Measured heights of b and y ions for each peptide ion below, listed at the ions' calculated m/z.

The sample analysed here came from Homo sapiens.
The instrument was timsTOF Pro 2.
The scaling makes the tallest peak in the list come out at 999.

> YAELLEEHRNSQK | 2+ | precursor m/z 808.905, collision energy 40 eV
364.150 930 b3
477.234 126 b4
590.318 287 b5
632.347 413 y5
769.406 999 y6
898.449 471 y7
1027.492 299 y8
1140.576 310 y9
1253.660 126 y10

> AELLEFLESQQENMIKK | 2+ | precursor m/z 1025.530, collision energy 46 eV
314.171 461 b3
427.255 999 b4
519.332 192 y4
556.298 192 b5
633.375 711 y5
762.418 211 y6
816.450 653 b7
945.493 211 b8
1018.535 230 y8
1105.567 192 y9
1234.610 192 y10
1417.685 423 b12

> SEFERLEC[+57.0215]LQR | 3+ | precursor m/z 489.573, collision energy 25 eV
303.178 73 y2
416.262 126 y3
487.764 166 y7^2+
552.285 58 y8^2+
576.292 81 y4
625.819 999 y9^2+
690.340 177 y10^2+
705.335 25 y5
818.419 33 y6

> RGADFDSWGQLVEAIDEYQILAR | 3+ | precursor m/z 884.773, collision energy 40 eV
246.156 861 y2
359.240 494 y3
496.715 264 b9^2+
560.744 264 b10^2+
617.286 115 b11^2+
749.321 287 b7
763.446 999 y6
992.422 551 b9
1007.516 230 y8
1120.481 126 b10
1120.600 115 y9
1233.565 115 b11
1320.679 115 y11
1332.633 115 b12

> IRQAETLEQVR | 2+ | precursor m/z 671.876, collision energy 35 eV
274.187 826 y2
402.246 506 y3
598.331 999 b5
644.373 306 y5
699.378 333 b6
874.463 160 y7
941.505 586 b8
1073.559 440 y9
1168.632 280 b10

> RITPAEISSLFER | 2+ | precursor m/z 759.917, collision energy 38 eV
451.230 164 y3
651.346 588 y5
668.373 712 b6
738.378 274 y6
781.457 684 b7
851.462 999 y7
868.489 329 b8
980.505 465 y8
1068.605 287 b10
1148.595 657 y10
1215.673 712 b11
1249.642 575 y11
1344.716 890 b12
1362.726 807 y12

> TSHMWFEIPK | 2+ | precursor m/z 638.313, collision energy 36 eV
244.166 752 y2
326.146 296 b3
357.250 876 y3
457.186 321 b4
633.361 752 y5
643.266 530 b5
790.334 999 b6
819.440 136 y6
919.377 604 b7
950.480 506 y7
1032.461 358 b8
1087.539 617 y8

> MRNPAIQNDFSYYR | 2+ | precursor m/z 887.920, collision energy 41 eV
402.192 471 b3
735.346 314 y5
1040.494 258 b9
1276.596 258 y10
1373.648 999 y11

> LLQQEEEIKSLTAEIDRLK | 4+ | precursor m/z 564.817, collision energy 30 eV
416.298 495 y3
422.748 999 y7^2+
473.272 131 y8^2+
531.325 523 y4
637.377 775 y11^2+
644.409 458 y5
656.361 271 b11^2+
773.452 514 y6
844.489 532 y7
887.483 233 y15^2+
945.536 299 y8
1058.620 196 y9
1145.652 103 y10
1273.747 93 y11
1386.832 112 y12

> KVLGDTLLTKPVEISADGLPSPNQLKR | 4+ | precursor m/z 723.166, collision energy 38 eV
272.682 551 y4^2+
303.214 392 y2
341.255 560 b3
378.230 476 y6^2+
398.276 840 b4
416.298 280 y3
421.746 373 y7^2+
470.272 999 y8^2+
471.287 103 b9^2+
513.303 93 b5
526.814 635 y9^2+
544.357 308 y4
555.325 495 y10^2+
614.351 187 b6
633.395 495 b12^2+
648.357 215 y12^2+
658.399 336 y5
697.916 280 b13^2+
727.435 430 b7
748.415 924 y14^2+
754.458 215 b14^2+
755.452 233 y6
840.519 467 b8
842.484 252 y7
891.006 504 b17^2+
910.997 570 y17^2+
919.517 448 b18^2+
939.537 532 y8
941.567 570 b9
975.044 205 y18^2+
976.059 663 b19^2+
1052.621 196 y9
1069.662 93 b10
1082.110 252 y20^2+
1109.643 261 y10
1138.652 93 y21^2+
1224.670 103 y11
1382.739 103 y13
1394.825 103 b13
1495.823 233 y14

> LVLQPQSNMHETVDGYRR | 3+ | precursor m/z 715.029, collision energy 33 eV
213.160 93 b2
326.244 457 b3
454.302 364 b4
551.305 465 y4
689.320 186 y11^2+
732.836 194 y12^2+
796.865 93 y13^2+
845.392 279 y14^2+
866.448 341 y7
909.421 728 y15^2+
965.963 999 y16^2+
1015.497 163 y17^2+
1132.549 93 y9